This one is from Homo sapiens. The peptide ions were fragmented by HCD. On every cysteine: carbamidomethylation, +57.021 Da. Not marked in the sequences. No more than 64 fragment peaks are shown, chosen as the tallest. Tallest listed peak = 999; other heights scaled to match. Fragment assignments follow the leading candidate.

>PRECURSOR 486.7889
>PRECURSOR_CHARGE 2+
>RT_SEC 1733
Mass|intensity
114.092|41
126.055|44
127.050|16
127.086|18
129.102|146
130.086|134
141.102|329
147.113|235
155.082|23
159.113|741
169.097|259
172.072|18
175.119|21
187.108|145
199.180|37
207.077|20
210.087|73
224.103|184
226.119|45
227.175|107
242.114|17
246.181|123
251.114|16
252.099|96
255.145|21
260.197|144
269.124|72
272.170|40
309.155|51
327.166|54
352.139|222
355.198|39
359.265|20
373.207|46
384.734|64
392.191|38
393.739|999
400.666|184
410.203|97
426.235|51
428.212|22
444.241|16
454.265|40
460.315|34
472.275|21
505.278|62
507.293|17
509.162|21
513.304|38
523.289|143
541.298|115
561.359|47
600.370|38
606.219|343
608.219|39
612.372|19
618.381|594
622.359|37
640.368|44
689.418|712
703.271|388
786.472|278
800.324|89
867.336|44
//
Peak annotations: 129.102 = y1-H2O; 130.086 = y1-NH3; 147.113 = y1; 159.113 = a2; 169.097 = b2-H2O; 187.108 = b2; 226.119 = internal PAG; 246.181 = y2; 327.166 = internal PAGT; 355.198 = b4; 359.265 = y3; 373.207 = internal GTTI; 384.734 = y8-H2O++; 393.739 = y8++; 428.212 = internal PAGTT; 460.315 = y4; 541.298 = internal PAGTTI; 561.359 = y5; 600.370 = y6-H2O; 618.381 = y6; 689.418 = y7; 786.472 = y8
First choice: SVPAGTTIVK, probability 99%
Modifications: none; Monoisotopic mass: 971.5651 Da; Matched intensity: 59%; Backbone bonds with an ion: 8 of 9; From protein: Host cell factor 1 (HCFC1, P51610); Position in protein: 569-578; Taxon: Homo sapiens; Neutral mass: 971.563 Da; Order not fixed by the main ion series: S1-V2